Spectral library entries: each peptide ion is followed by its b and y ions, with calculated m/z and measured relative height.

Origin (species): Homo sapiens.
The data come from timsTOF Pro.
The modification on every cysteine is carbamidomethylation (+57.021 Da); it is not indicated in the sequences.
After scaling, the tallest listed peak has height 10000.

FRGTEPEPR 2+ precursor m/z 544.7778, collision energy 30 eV
361.198; 7344 <b3>
498.267; 9292 <y4>
591.289; 3540 <b5>
627.310; 4070 <y5>
688.341; 9116 <b6>
785.379; 10000 <y7>
817.384; 4514 <b7>

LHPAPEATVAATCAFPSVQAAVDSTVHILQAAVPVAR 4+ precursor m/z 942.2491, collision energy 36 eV
251.150; 4253 <b2>
419.240; 7876 <b4>
458.748; 9766 <b9 2+>
494.267; 9136 <b10 2+>
529.785; 10000 <b11 2+>
580.309; 8345 <b12 2+>
695.843; 9053 <b14 2+>
817.420; 7163 <b8>
873.997; 6694 <y17 2+>
916.489; 3857 <b9>
1115.121; 8032 <y22 2+>
1188.655; 7559 <y23 2+>
1537.747; 8345 <b15>

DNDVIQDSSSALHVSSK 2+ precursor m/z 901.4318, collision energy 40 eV
345.104; 9907 <b3>
420.245; 9067 <y4>
444.173; 10000 <b4>
557.257; 4485 <b5>
557.304; 6450 <y5>
670.388; 3083 <y6>
685.315; 3645 <b6>
1002.521; 3457 <y10>
1245.607; 7012 <y12>
1358.691; 4207 <y13>

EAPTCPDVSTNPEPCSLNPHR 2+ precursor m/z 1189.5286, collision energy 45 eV
409.231; 9155 <y3>
636.358; 9517 <y5>
870.366; 2651 <b8>
883.420; 10000 <y7>
980.473; 4338 <y8>
1206.568; 9399 <y10>

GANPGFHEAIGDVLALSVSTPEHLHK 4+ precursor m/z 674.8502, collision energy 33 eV
284.172; 7568 <y2>
380.709; 9097 <y6 2+>
431.233; 6807 <y7 2+>
534.315; 4097 <y4>
567.799; 6460 <y10 2+>
624.341; 7012 <y11 2+>
659.859; 7847 <y12 2+>
681.310; 5972 <b7>
716.401; 4583 <y13 2+>
725.360; 9585 <b15 2+>
760.410; 9653 <y6>
765.936; 5278 <y14 2+>
810.353; 3682 <b8>
823.449; 5693 <y15 2+>
851.960; 7222 <y16 2+>
861.458; 6250 <y7>
881.390; 10000 <b9>
908.502; 5278 <y17 2+>
944.020; 7568 <y18 2+>
948.490; 9653 <y8>
994.474; 1736 <b10>
1017.518; 8682 <b21 2+>
1047.558; 6318 <y9>
1134.590; 4932 <y10>
1166.522; 5137 <b12>
1247.674; 3333 <y11>

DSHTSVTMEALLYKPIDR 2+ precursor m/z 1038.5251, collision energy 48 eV
441.173; 9009 <b4>
500.283; 8843 <y4>
528.205; 5205 <b5>
628.378; 4050 <y5>
728.321; 6445 <b7>
791.441; 8345 <y6>
904.525; 6196 <y7>
988.404; 7520 <b9>
1059.441; 4629 <b10>
1348.729; 10000 <y11>
1448.673; 3306 <b13>
1449.777; 6196 <y12>
1635.877; 2644 <y14>

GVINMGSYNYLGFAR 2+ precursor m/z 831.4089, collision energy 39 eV
384.224; 4011 <b4>
450.246; 4688 <y4>
515.265; 5835 <b5>
563.330; 6353 <y5>
726.393; 677 <y6>
822.381; 8228 <b8>
840.436; 4739 <y7>
1003.500; 10000 <y8>
1090.532; 2291 <y9>
1147.553; 7344 <y10>
1278.594; 5679 <y11>
1392.636; 3958 <y12>
1505.721; 2917 <y13>

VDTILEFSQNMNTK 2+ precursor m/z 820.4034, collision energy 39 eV
215.103; 6460 <b2>
316.150; 6011 <b3>
362.203; 5449 <y3>
429.234; 7471 <b4>
493.244; 3877 <y4>
542.318; 3933 <b5>
607.287; 6460 <y5>
671.361; 9551 <b6>
735.345; 562 <y6>
818.429; 7246 <b7>
822.377; 6294 <y7>
905.461; 5562 <b8>
969.446; 10000 <y8>
1098.488; 7021 <y9>
1147.563; 3259 <b10>
1211.573; 8989 <y10>
1324.657; 4326 <y11>

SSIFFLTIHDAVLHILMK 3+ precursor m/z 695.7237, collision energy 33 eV
391.237; 5430 <y3>
435.224; 5249 <b4>
504.321; 4753 <y4>
588.832; 7842 <y10 2+>
641.380; 6235 <y5>
752.439; 4136 <y13 2+>
754.464; 6235 <y6>
796.424; 4507 <b7>
825.974; 10000 <y14 2+>
853.533; 2593 <y7>
899.508; 6113 <y15 2+>
1039.597; 1852 <y9>
1161.594; 3333 <b10>
1176.656; 2593 <y10>

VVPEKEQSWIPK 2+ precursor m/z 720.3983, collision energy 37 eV
543.329; 8398 <y4>
758.420; 10000 <y6>
887.462; 4534 <y7>
1015.557; 6133 <y8>
1144.600; 8936 <y9>
1241.652; 6934 <y10>

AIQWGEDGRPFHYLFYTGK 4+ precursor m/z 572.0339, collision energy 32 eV
305.182; 6250 <y3>
468.245; 6787 <y4>
507.244; 5269 <b9 2+>
615.314; 8481 <y5>
728.398; 7681 <y6>
743.385; 10000 <y12 2+>
865.420; 7056 <y14 2+>
891.461; 5537 <y7>
893.931; 6694 <y15 2+>
1028.520; 2590 <y8>